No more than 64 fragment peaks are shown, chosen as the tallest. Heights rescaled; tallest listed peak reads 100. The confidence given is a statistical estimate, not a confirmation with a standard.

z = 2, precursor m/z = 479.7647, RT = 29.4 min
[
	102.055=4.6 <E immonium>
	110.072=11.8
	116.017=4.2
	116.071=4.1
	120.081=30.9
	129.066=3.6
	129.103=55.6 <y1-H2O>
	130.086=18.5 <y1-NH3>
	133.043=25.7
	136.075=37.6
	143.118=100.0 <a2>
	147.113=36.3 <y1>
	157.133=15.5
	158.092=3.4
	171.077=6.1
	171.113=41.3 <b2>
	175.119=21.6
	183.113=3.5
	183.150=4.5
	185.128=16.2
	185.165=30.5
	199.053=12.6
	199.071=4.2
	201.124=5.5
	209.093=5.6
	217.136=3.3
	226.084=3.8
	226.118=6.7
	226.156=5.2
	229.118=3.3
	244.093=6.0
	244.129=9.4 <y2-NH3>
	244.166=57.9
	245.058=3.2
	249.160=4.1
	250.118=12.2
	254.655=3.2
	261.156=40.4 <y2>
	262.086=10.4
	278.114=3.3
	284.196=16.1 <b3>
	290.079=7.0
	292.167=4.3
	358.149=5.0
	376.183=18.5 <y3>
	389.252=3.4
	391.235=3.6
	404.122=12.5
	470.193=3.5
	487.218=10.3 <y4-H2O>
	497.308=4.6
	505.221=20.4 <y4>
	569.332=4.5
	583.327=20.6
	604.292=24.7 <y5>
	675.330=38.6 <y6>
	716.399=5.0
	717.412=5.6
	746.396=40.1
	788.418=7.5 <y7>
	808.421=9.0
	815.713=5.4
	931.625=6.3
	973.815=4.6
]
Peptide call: GIIAVEDNK
Certainty: confident
Modified residues: none | Formula: C41H71N11O15 | Error: +1.8 ppm | Bond coverage: 7 of 8 | Protein: Ion-translocating oxidoreductase complex subunit C (nqrA, S6A3L1) | Protein positions: 198-206 | Observed mass: 957.515 Da

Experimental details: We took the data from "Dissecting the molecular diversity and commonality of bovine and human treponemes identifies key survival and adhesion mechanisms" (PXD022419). Sample details: organism: Treponema pedis; material: cell pellet. The digestion used trypsin. The peptides were measured on Q Exactive.